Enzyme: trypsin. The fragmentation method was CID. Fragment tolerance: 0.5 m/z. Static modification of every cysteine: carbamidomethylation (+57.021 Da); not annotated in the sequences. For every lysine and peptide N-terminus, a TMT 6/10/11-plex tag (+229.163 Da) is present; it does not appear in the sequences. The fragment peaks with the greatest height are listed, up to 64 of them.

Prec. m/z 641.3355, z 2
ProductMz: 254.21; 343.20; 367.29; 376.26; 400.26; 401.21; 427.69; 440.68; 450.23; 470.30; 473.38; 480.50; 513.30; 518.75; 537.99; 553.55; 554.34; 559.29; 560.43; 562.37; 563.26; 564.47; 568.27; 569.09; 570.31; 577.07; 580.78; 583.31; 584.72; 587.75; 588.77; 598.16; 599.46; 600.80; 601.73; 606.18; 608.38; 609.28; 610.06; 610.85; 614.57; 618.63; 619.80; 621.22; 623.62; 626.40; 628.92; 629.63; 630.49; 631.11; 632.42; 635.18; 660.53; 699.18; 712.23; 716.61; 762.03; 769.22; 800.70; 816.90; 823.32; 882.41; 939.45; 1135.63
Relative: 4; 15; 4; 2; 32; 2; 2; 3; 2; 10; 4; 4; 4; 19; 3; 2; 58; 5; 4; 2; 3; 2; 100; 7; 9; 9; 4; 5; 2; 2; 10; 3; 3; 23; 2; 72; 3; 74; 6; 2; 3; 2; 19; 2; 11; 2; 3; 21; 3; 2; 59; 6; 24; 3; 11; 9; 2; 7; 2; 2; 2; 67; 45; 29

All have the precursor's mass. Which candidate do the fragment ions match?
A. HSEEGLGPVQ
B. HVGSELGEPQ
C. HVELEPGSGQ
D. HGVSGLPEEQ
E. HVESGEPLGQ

The answer is A.

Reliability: 0.99
Assignments:
- 568.27: b9++
- 882.41: b6
- 632.42: parent-H2O++
- 939.45: b7
- 400.26: y4
- 1135.63: b9
- 518.75: b8++
- 343.20: y3
- 712.23: b4
- 470.30: b7++
- 570.31: y6
- 769.22: b5
- 583.31: b3
- 513.30: y5
- 367.29: b1
- 401.21: y4 isotope